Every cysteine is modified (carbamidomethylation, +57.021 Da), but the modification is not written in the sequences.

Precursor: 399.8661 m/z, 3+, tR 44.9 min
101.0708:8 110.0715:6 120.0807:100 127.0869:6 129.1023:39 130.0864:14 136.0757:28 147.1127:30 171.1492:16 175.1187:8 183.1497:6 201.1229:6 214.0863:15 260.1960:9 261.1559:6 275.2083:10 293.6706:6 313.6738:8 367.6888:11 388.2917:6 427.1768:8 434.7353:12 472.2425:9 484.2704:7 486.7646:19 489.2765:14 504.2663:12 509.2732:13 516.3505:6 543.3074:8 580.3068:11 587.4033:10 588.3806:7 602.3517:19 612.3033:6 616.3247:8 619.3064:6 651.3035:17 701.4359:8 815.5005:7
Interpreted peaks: y1 175.1187, y4 489.2765, y5^2+ 313.6738, y7^2+ 434.7353, y8^2+ 484.2704, immonium H 110.0715
Possible peptides:
#1 DDVLEHGKER | fairly high
Mods: none
Chemical formula: C49H80N16O19
Precursor mass error: -1.7 ppm
Explained intensity: 10%
Backbone bonds with an ion: 5 of 9
Neutral mass: 1196.576 Da
Specificity: one end was not made by the enzyme
Stretches of unproven order: L4-E5, G7-E9

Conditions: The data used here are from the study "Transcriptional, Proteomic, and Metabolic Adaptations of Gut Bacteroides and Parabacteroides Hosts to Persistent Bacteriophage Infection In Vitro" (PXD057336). Cleaved with trypsin. For these measurements the instrument was Orbitrap Exploris 480 and fragmentation was done by HCD.